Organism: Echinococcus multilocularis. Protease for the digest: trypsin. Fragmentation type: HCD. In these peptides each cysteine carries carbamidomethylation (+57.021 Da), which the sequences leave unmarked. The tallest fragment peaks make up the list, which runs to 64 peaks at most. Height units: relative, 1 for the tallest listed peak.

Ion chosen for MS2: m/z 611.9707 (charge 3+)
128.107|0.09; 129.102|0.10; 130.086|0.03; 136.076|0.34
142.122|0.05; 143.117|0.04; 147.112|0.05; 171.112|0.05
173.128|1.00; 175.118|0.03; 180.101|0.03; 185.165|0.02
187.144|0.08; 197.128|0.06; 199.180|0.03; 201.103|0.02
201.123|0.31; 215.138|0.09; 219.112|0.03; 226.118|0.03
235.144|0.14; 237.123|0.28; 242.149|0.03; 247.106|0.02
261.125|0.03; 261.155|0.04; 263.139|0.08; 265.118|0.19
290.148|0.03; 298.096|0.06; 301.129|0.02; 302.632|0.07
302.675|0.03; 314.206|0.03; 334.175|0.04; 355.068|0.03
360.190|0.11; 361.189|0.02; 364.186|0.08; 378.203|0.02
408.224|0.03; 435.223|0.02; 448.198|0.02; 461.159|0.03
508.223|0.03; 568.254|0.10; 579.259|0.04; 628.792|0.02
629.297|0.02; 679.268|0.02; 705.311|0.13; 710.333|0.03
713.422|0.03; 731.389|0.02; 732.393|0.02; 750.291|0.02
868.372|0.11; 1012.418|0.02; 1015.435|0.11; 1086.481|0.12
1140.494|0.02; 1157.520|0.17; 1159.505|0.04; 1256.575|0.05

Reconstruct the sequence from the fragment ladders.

The precursor has m/z 611.9707 and charge 3+, which gives a neutral mass of 1832.890 Da.

Here is the y series, read from the C-terminus and starting from water plus a proton (19.018):
y1 147.112: +128.094 = K
y2 261.155: +114.043 = N
y3 408.224: +147.069 = F
y4 568.254: +160.030 = C(+57.02)
y5 705.311: +137.057 = H
y6 868.372: +163.061 = Y
y7 1015.435: +147.063 = F
y8 1086.481: +71.046 = A
y9 1157.520: +71.039 = A
y10 1256.575: +99.055 = V
From the last y ion to the whole peptide (MH+): 577.32 = a gap of unknown composition

b series | from N-terminus | start H+ (1.007):
b2 201.123: +200.116 = a mass that would fit L/I + S, or T + V
b3 314.206: +113.083 = L/I

Given the precursor mass, the b ion at 314.206 and the y ion at 1256.575 break bonds that are 264.12 apart: a mass that would fit T + Y

These singly charged ions give only part of the sequence: {200.116}L{264.12}VAAFYHCFNK. I and L are not distinguished.

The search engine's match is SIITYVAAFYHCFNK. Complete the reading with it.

SI weighs 200.116, for the gap of 200.116.
TY weighs 264.111, for the gap of 264.12.
The whole peptide comes to 1832.892 Da, against 1832.890 measured.

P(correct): 99%
Peak identities: 173.128 (a2); 136.076 (imm. Y); 201.123 (b2); 237.123 (internal-TY-CO); 265.118 (internal-TY); 1157.520 (y9); 235.144 (internal-YV-CO); 705.311 (y5); 1086.481 (y8); 868.372 (y6); 360.190 (internal-ITY-H2O); 1015.435 (y7); 568.254 (y4); 129.102 (y1-H2O); 215.138 (internal-IT); 187.144 (internal-IT-CO); 263.139 (internal-YV); 364.186 (internal-TYV); 298.096 (internal-HC); 197.128 (internal-IT-H2O); 171.112 (internal-VA); 147.112 (y1); 1256.575 (y10); 334.175 (internal-YVA); 261.155 (y2); 579.259 (y9(2+)); 143.117 (internal-VA-CO); 314.206 (b3); 461.159 (internal-YHC); 710.333 (y11(2+)); 130.086 (y1-NH3); 508.223 (y7(2+)); 242.149 (internal-VAA); 219.112 (internal-AF); 408.224 (y3); 290.148 (internal-AAF); 301.129 (internal-YH); 378.203 (internal-ITY); 448.198 (internal-FYH); 629.297 (y10(2+)+i); 628.792 (y10(2+)); 247.106 (internal-TY-H2O); 1140.494 (y9-NH3); 435.223 (internal-TYVA)